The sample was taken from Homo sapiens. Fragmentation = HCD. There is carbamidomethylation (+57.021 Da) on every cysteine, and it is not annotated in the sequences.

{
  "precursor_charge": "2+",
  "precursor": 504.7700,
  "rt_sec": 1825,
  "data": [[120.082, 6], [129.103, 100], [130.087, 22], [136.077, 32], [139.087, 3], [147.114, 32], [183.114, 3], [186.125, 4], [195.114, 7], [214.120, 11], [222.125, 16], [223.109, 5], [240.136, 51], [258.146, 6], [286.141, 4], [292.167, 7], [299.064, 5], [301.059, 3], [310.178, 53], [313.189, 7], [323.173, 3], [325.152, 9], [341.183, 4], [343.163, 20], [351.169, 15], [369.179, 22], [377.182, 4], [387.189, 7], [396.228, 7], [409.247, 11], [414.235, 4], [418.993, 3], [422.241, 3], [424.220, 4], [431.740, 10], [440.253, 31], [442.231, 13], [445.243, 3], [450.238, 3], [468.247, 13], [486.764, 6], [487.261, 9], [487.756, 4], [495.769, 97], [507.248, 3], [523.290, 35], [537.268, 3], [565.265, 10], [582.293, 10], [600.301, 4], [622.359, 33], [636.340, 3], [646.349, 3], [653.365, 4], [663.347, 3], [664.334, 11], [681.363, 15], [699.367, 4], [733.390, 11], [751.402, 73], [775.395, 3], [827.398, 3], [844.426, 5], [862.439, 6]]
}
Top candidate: EKEVNVYK
Match confidence: highly likely, 90%
Protein match: PDZ domain-containing protein GIPC2 (GIPC2, Q8TF65) | Position in protein: 115-122 | Neutral mass: 1007.525 Da
Ion assignments:
- 129.103: y1-H2O
- 130.087: y1-NH3
- 136.077: Y immonium
- 147.114: y1
- 186.125: int. VN-CO
- 214.120: int. VN
- 240.136: b2-H2O
- 258.146: b2
- 292.167: y2-H2O
- 310.178: y2
- 313.189: int. VNV
- 325.152: int. EVN-H2O
- 341.183: b6-H2O 2+
- 343.163: int. EVN
- 369.179: b3-H2O
- 377.182: int. NVY
- 387.189: b3
- 409.247: y3
- 431.740: y7-NH3 2+
- 440.253: y7 2+
- 442.231: int. EVNV
- 468.247: b4-H2O
- 495.769: p-H2O 2+
- 523.290: y4
- 582.293: b5-H2O
- 600.301: b5
- 622.359: y5
- 681.363: b6-H2O
- 699.367: b6
- 733.390: y6-H2O
- 751.402: y6
- 844.426: b7-H2O
- 862.439: b7